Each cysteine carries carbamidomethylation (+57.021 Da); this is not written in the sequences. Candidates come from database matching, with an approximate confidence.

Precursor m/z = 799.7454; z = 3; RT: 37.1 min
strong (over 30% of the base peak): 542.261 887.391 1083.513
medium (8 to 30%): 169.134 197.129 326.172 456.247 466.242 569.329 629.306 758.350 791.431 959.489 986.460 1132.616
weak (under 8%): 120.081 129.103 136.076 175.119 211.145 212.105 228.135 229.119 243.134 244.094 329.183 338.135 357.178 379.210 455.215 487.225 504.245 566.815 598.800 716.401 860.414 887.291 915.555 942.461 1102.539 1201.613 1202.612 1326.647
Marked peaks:
- y1 +R, 175.12
- y3 +FG, 379.21
- y4 +S, 466.24
- y5 +Y, 629.31
- y6 +E, 758.35
- y7 +E, 887.39
- y8 +V, 986.46
- y9 +P, 1083.51
- y9++, 542.26
- y10++ +I, 598.80
- b3 +AGV, 228.14
- b4 +E, 357.18
- b5 +V, 456.25
- b6 +L, 569.33
- b7 +F, 716.40
- b9 +NE, 959.49
- b11 +LE, 1201.61
- b9-NH3, 942.46
- a4, 329.18
- int PV-CO, 169.13
- int PV, 197.13
- int IP, 211.15
- int VE, 229.12
- int EL, 243.13
- int NE, 244.09
- int PVE, 326.17
- int PVEE, 455.22
- int LFNE, 504.25
- F immonium, 120.08
- Y immonium, 136.08
Peptide candidates: {"AGVEVLFNELEIPVEEYSFGR": 0.99}
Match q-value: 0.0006; Order not fixed by the main ion series: A1-V3, N8-E9, L10-E11, F19-G20

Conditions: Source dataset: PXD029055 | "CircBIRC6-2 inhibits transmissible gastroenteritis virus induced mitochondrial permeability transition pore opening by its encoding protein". Species sampled: Sus scrofa domesticus. Experimental condition: strain: IPEC-J2; material: cells; genotype: overexpression of Flag-BIRC6-236aa; treatment: TGEV infection; dose: 1 MOI; time: 12 h after infection; extract: anti-Flag immunoprecipitate. The protease here was trypsin. Spectra were acquired by HCD fragmentation; the instrument was Orbitrap Fusion Lumos.